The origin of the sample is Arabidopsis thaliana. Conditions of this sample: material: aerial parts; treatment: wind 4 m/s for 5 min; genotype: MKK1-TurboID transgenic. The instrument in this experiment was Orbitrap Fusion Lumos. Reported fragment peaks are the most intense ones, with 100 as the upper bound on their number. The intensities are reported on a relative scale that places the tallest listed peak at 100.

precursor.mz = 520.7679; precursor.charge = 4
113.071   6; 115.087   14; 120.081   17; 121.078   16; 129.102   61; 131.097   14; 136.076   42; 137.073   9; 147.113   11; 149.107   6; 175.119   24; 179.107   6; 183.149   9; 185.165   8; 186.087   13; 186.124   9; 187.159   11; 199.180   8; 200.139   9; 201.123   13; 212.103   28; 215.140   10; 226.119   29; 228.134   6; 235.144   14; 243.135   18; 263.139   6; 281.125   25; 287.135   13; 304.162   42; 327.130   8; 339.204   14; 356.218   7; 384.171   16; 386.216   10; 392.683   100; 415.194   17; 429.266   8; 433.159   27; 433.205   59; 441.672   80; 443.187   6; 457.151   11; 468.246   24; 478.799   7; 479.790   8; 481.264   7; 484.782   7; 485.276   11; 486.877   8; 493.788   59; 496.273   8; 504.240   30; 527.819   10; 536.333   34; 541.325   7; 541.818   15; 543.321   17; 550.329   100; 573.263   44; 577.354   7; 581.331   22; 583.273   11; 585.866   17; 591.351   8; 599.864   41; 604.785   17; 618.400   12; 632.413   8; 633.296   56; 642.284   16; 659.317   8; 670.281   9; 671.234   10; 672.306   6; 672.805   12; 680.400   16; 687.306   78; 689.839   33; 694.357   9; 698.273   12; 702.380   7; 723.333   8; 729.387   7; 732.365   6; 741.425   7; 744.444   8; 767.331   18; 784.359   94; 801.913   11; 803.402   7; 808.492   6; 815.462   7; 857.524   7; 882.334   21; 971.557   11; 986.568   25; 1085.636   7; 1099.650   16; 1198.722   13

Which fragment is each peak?
y1 = 175.119, y2 = 304.162, y3 = 433.205, y4 = 504.240, y5 = 671.234, y7 = 882.334, y7++ = 441.672, b6 = 744.444, b7 = 857.524, b7++ = 429.266, b8 = 986.568, b8++ = 493.788, b9 = 1099.650, b9++ = 550.329, b10 = 1198.722, b10++ = 599.864, y2-NH3 = 287.135, y3-H2O = 415.194, y5-H3PO4 = 573.263, y6-H3PO4 = 687.306, y7-H3PO4 = 784.359, y7-H3PO4++ = 392.683, y7-NH3++ = 433.159, b8-H2O++ = 484.782, b8-NH3++ = 485.276, b9-H2O++ = 541.325, b9-NH3++ = 541.818, b10-NH3++ = 591.351, prec-H3PO4++++ = 496.273, internal PN = 212.103, internal LE-CO = 215.140, internal PQ = 226.119, internal LE = 243.135, internal PQL = 339.204, internal LEI = 356.218, internal PQLE = 468.246, internal PQLEI = 581.331, internal PQLEIV = 680.400, Y immonium = 136.076

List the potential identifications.
KYKVPQLEIVPNS[Phospho]AEER
Match probability: 99%

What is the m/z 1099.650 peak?
The peak at m/z 1099.650 is assigned to b9, which represents the first 9 residues (KYKVPQLEI), charge 1+.